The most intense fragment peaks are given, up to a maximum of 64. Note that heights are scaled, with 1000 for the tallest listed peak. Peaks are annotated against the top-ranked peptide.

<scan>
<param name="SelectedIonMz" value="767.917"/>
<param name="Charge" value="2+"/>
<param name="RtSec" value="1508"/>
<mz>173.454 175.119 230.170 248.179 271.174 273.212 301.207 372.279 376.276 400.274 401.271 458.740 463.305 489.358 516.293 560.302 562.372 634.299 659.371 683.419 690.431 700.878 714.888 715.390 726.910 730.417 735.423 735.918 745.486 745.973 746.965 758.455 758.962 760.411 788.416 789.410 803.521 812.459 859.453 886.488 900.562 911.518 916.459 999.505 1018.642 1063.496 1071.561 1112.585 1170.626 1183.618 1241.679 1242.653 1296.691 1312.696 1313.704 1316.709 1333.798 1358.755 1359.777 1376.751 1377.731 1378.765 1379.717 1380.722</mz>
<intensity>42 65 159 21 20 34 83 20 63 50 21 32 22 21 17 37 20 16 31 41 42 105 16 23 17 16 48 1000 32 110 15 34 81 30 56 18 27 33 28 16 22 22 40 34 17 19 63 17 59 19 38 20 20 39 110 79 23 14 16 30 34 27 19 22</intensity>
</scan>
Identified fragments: y1 at 175.119, intact tag at 230.170, y2-NH3 at 271.174, a1 at 273.212, b1 at 301.207, a2 at 372.279, b2 at 400.274, b3 at 560.302, b4 at 659.371, y7-CH4SO at 683.419, precursor-CH4SO^2+ at 735.918, b5 at 788.416, y8-CH4SO at 812.459, b6 at 859.453, b8-CH4SO at 999.505, b8 at 1063.496, y10-CH4SO at 1071.561, y11-CH4SO at 1170.626
Interpretation: (tmt)-AVC(cam)VEAGM(ox)LALR
Confidence: 90%
Chemical formula: C62[13C]4H116N17[15N]O19S2; Calculated mass: 1533.8210 Da; Explained intensity: 54%; Bond coverage: 8 of 11; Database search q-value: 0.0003; Stretches of unproven order: G7-M8, L9-L11

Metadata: The biological material was derived from Arabidopsis thaliana. Conditions of this sample: material: seedling. Digestion was done with trypsin. Fragmentation by HCD; spectra measured on Q Exactive.